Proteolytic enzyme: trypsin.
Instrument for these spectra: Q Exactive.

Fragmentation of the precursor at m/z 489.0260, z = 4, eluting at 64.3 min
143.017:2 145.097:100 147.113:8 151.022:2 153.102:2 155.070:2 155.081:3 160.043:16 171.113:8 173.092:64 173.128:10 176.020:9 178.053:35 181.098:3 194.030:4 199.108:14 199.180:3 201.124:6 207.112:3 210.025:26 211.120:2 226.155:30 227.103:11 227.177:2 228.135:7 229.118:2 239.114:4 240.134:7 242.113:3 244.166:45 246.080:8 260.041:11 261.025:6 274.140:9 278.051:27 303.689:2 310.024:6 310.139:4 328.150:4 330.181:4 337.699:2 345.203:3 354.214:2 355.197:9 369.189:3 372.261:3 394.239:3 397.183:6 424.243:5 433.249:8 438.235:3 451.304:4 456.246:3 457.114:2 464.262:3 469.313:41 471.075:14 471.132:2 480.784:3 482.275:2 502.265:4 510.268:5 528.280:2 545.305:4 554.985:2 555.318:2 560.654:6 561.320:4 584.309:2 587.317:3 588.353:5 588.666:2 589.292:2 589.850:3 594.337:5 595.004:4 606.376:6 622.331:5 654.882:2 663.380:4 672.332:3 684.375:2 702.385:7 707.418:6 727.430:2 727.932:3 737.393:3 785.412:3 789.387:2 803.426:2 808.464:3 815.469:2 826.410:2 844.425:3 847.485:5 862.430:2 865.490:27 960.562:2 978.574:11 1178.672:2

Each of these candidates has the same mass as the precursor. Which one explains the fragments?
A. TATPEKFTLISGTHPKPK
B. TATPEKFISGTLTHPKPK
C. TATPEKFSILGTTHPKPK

It's C: TATPEKFSILGTTHPKPK.

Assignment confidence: 0.99
Peaks accounted for:
145.097  a2+
147.113  y1+
155.081  b2-H2O+
171.113  internal LG
173.092  b2+
173.128  internal SI-CO
181.098  internal TP-H2O
199.108  internal TP
199.180  internal IL-CO
201.124  internal SI
211.120  internal TH-CO
226.155  y2-H2O+
227.103  internal PE
227.177  internal IL
239.114  internal TH
244.166  y2+
274.140  b3+
303.689  y5++
310.139  internal TPE-H2O
328.150  internal TPE
354.214  y6++
355.197  internal PEK
372.261  y3+
397.183  internal GTTH
424.243  y8-H2O++
433.249  y8++
451.304  y4-H2O+
456.246  internal TPEK
464.262  internal THPK
469.313  y4+
480.784  y9-H2O++
502.265  internal PEKF
560.654  y15+++
589.850  y11++
594.337  y16+++
606.376  y5+
663.380  y12++
702.385  internal PEKFSI
707.418  y6+
727.430  y13++
727.932  y13++ 13C
808.464  y7+
844.425  b8-H2O+
847.485  y8-H2O+
862.430  b8+
865.490  y8+
960.562  y9-H2O+
978.574  y9+